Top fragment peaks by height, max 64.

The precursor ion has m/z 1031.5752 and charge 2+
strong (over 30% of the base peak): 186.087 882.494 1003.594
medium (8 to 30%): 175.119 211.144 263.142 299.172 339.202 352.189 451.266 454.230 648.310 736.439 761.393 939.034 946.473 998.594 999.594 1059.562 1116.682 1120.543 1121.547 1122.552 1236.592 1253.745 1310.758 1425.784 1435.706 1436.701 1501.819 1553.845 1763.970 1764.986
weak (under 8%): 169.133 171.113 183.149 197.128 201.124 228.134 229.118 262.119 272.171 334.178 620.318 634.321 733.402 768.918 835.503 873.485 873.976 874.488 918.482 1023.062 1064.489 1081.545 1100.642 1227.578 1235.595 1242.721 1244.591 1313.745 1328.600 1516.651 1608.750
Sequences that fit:
#1 GQLPLQDGHLPAVTAILYR - very high, 99%
Formula: C94H152N26O26; Monoisotopic mass: 2061.1371 Da; Matched intensity: 65%; Protein: Uncharacterized protein (MXAN_4413, Q1D439); Location: 143-161; Organism: Myxococcus xanthus; Order not shown by the fragments: G1-Q2, P4-L5, P11-A12, T14-I16, L17-Y18
Ions assigned: 171.113 (AV internal) | 175.119 (y1+) | 183.149 (LP-CO internal) | 186.087 (b2+) | 201.124 (VT internal) | 211.144 (LP internal) | 299.172 (b3+) | 339.202 (QLP internal) | 451.266 (y3+) | 454.230 (PLQD internal) | 648.310 (PLQDGH internal) | 736.439 (y6+) | 768.918 (y14-NH3++) | 835.503 (y7+) | 873.485 (y16-H2O++) | 873.976 (y16-NH3++) | 882.494 (y16++) | 918.482 (a9+) | 939.034 (y17++) | 946.473 (b9+) | 1003.594 (y9+) | 1023.062 (parent-NH3++) | 1059.562 (b10+) | 1116.682 (y10+) | 1253.745 (y11+) | 1310.758 (y12+) | 1425.784 (y13+) | 1553.845 (y14+) | 1763.970 (y16+) | 1764.986 (y16+ isotope)

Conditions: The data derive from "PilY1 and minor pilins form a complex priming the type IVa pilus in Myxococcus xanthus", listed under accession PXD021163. Sample source (organism): Myxococcus xanthus DK 1622. For digestion, trypsin was used. For these measurements the instrument was Q Exactive.